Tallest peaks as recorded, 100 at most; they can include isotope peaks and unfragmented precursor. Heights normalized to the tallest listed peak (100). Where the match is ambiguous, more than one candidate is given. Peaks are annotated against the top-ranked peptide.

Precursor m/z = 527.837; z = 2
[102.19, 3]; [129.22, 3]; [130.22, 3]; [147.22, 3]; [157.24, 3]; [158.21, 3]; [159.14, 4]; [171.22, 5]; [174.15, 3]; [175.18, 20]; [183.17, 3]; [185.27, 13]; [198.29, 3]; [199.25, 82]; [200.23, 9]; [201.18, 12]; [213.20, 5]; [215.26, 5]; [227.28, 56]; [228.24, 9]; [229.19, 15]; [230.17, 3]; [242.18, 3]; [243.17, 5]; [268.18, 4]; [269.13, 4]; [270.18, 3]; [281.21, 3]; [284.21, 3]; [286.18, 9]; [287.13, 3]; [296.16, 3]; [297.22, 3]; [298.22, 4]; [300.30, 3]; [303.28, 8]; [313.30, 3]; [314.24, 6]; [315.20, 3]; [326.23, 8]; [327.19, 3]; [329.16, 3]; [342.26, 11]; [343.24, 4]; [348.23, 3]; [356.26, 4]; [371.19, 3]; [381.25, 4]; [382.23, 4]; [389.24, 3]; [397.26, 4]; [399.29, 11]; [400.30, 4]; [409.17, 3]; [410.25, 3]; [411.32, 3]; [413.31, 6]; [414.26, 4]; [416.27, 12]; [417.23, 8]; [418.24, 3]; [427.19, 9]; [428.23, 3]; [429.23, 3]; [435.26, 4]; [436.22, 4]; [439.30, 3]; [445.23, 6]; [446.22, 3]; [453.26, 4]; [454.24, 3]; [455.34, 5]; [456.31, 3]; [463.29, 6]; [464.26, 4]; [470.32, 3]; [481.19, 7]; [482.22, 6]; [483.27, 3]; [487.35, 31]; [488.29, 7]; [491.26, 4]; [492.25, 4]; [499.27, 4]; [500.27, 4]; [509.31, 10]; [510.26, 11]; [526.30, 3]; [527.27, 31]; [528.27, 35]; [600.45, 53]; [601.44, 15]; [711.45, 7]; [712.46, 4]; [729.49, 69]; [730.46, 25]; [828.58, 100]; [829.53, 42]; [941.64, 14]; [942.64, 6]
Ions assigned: y_1 = 175.18, a_2 = 199.25, b_2 = 227.28, y_2-NH3 = 286.18, a_3 = 298.22, y_2 = 303.28, b_3 = 326.23, y_3-NH3 = 399.29, y_3-NH3 iso1 = 400.30, y_3 = 416.27, b_4 = 455.34, y_4-NH3 = 470.32, y_4 = 487.35, y_4 iso1 = 488.29, y_5 = 600.45, y_5 iso1 = 601.44, y_6-H2O = 711.45, y_6 = 729.49, y_6 iso1 = 730.46, y_7 = 828.58, y_7 iso1 = 829.53, y_8 = 941.64, y_8 iso1 = 942.64
Top hit: LLVELALQR (very high)
Modified residues: none
Elemental formula: C48H87N13O13
Monoisotopic mass: 1053.6546 Da
Intensity explained: 59%
Cleavages seen: 8 of 8
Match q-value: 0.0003
Species: Trypanosoma brucei
Precursor neutral mass: 1053.659 Da
Order not shown by the fragments: none

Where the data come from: Organism: Trypanosoma brucei. Recorded for this sample: strain: procyclic form 29-13; material: mitochondrial extract; extract: streptavidin pulldown of biotinylated proteins; genotype: RESC8-TurboID, RESC14 RNAi. Digestion of the proteins employed trypsin. The instrument was Orbitrap Fusion Lumos, and the fragmentation method was HCD. MS2 resolution: low (0.5 m/z tolerance).